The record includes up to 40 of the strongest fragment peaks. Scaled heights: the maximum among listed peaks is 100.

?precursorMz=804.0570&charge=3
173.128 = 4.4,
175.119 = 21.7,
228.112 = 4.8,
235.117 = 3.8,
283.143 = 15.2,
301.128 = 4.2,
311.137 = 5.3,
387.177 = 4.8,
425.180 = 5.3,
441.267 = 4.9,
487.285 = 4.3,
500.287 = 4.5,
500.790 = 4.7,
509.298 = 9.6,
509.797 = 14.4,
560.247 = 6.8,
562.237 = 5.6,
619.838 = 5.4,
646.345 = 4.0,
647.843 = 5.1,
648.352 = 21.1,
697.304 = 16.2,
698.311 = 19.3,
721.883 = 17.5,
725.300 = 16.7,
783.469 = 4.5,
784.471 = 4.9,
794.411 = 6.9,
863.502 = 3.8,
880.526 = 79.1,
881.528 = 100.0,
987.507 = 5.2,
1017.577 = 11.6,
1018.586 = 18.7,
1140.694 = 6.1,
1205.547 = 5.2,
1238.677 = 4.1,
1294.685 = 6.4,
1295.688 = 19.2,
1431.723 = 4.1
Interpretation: AM(+15.99)PQHADIDVDTINQVLEEAGK
Conf.: low, 60%
Also possible: -
Marked peaks:
173.128 = 4.4 n/a,
175.119 = 21.7 n/a,
228.112 = 4.8 n/a,
235.117 = 3.8 n/a,
283.143 = 15.2 n/a,
301.128 = 4.2 n/a,
311.137 = 5.3 n/a,
387.177 = 4.8 n/a,
425.180 = 5.3 n/a,
441.267 = 4.9 n/a,
487.285 = 4.3 n/a,
500.287 = 4.5 n/a,
500.790 = 4.7 n/a,
509.298 = 9.6 n/a,
509.797 = 14.4 n/a,
560.247 = 6.8 n/a,
562.237 = 5.6 n/a,
619.838 = 5.4 n/a,
646.345 = 4.0 y(6),
647.843 = 5.1 n/a,
648.352 = 21.1 n/a,
697.304 = 16.2 n/a,
698.311 = 19.3 n/a,
721.883 = 17.5 n/a,
725.300 = 16.7 n/a,
783.469 = 4.5 n/a,
784.471 = 4.9 n/a,
794.411 = 6.9 n/a,
863.502 = 3.8 n/a,
880.526 = 79.1 n/a,
881.528 = 100.0 n/a,
987.507 = 5.2 y(9),
1017.577 = 11.6 n/a,
1018.586 = 18.7 n/a,
1140.694 = 6.1 n/a,
1205.547 = 5.2 n/a,
1238.677 = 4.1 n/a,
1294.685 = 6.4 n/a,
1295.688 = 19.2 n/a,
1431.723 = 4.1 n/a

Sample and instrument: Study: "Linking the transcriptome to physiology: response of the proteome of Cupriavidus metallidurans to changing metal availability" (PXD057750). The origin of the sample is Cupriavidus metallidurans CH34. Experimental condition: medium: Tris-buffered mineral salt medium with sodium gluconate. The protease here was trypsin. The spectra come from Orbitrap Exploris 480, and fragmentation was by HCD.